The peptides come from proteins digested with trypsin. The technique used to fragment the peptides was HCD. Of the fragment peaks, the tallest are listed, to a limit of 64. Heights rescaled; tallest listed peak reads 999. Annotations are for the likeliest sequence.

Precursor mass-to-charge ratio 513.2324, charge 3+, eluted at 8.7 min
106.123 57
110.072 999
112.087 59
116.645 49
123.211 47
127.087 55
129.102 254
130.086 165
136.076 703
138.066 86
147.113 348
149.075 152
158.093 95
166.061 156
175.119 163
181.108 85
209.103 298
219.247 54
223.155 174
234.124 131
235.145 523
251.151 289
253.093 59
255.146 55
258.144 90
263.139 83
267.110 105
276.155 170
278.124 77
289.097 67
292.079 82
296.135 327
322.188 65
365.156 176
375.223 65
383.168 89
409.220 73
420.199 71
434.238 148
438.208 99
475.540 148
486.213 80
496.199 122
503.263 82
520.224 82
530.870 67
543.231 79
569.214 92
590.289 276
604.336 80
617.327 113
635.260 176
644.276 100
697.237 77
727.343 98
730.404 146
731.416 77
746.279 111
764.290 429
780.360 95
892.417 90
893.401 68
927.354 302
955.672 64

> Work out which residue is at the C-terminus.
Arginine, R.

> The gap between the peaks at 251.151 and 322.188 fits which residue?
A gap of 71.037 fits alanine (A), residue mass 71.037.

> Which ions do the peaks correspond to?
175.119: y1+, 503.263: y4+, 590.289: y5+, 727.343: y6+, 486.213: y8++, 543.231: y9++, 644.276: y11++, 475.540: y12+++, 251.151: b2+, 322.188: b3+, 158.093: y1-NH3+, 223.155: a2+, 110.072: immonium H, 112.087: immonium R-NH3

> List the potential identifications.
LHAMNDEHSEQAR
Reliability: very strong, 99%